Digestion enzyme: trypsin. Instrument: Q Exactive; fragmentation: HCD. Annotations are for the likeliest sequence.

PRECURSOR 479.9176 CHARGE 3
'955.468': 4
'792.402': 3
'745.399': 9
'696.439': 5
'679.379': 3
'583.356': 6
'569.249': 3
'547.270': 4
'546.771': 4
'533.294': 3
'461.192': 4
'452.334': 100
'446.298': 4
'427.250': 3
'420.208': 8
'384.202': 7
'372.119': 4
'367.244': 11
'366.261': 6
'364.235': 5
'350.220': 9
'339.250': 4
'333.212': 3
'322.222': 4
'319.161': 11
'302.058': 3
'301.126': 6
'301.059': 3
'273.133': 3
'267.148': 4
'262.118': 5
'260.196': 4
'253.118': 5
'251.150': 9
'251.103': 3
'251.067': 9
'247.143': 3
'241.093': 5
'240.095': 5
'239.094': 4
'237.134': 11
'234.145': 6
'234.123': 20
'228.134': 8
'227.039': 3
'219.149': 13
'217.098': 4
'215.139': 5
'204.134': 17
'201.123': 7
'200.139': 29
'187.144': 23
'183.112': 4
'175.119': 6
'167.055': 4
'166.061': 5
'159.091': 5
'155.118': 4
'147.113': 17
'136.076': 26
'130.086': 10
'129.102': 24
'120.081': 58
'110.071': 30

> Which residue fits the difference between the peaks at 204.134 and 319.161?
It works out to 115.027, which fits asparagine (N) with deamidation (residue mass 115.027).

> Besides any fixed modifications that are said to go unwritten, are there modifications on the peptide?
Yep: deamidation on N11.

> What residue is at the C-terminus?
Lysine (K)

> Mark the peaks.
| m/z | ion |
|---|---|
| 147.113 | y1+ |
| 204.134 | y2+ |
| 319.161 | y3+ |
| 420.208 | y4+ |
| 533.294 | y5+ |
| 267.148 | y5++ |
| 792.402 | y8+ |
| 955.468 | y9+ |
| 546.771 | y10++ |
| 247.143 | b2+ |
| 129.102 | y1-H2O+ |
| 130.086 | y1-NH3+ |
| 219.149 | a2+ |
| 384.202 | int. FVH |
| 110.071 | imm H |
| 120.081 | imm F |
| 136.076 | imm Y |
| 547.270 | y10++ iso1 |

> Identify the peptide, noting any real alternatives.
VFVHYTGTLTN(deam)GK
P(correct): 99%
Not ruled out: none

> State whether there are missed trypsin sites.
No missed sites.

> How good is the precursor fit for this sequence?
The calculated m/z equals 479.9173; accordingly, the error equals +0.7 ppm.

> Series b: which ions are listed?
b2.